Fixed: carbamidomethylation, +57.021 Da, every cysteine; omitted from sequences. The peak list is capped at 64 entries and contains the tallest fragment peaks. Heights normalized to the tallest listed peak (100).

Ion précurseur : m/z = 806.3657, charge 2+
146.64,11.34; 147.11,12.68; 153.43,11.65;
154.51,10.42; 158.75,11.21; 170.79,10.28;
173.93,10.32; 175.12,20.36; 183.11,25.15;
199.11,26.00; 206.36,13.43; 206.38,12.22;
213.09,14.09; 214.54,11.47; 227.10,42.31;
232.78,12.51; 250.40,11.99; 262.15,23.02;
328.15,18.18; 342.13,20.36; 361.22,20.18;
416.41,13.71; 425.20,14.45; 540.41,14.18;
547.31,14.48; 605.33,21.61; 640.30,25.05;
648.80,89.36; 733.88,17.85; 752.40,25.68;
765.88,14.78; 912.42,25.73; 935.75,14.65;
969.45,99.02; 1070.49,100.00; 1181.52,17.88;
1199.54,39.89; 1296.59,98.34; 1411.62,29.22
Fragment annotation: {"y1": 175.12, "b2-H2O": 183.11, "internal PE-CO": 199.11, "internal DP": 213.09, "internal PE": 227.10, "y2": 262.15, "internal PET": 328.15, "internal DPE": 342.13, "y3": 361.22, "y5": 605.33, "y11 2+": 648.80, "y6": 752.40, "y7": 912.42, "y8": 969.45, "y9": 1070.49, "y10-H2O": 1181.52, "y10": 1199.54, "y11": 1296.59, "y12": 1411.62}
Putative peptide: VTDPETGCFTE[+14.0157]VSR
ID confidence: 90%
Close rivals: nothing close
Modifications: methylation on E11 | Elemental formula: C67H106N18O26S | Calculated monoisotopic mass: 1610.7246 Da | Precursor mass error: -4.8 ppm | Backbone bonds with an ion: 11 of 13 | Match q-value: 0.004 | Taxon: Flavobacterium johnsoniae | Measured neutral mass: 1610.717 Da | Residues the ladder does not order: V1-T2, T10-E11

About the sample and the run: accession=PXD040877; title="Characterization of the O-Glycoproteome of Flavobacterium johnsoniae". Origin (species): Flavobacterium johnsoniae UW101. The sample: strain: UW101; extract: SDS-PAGE gel bands, trypsin digest. enzyme=trypsin. The instrument was Orbitrap Fusion Lumos.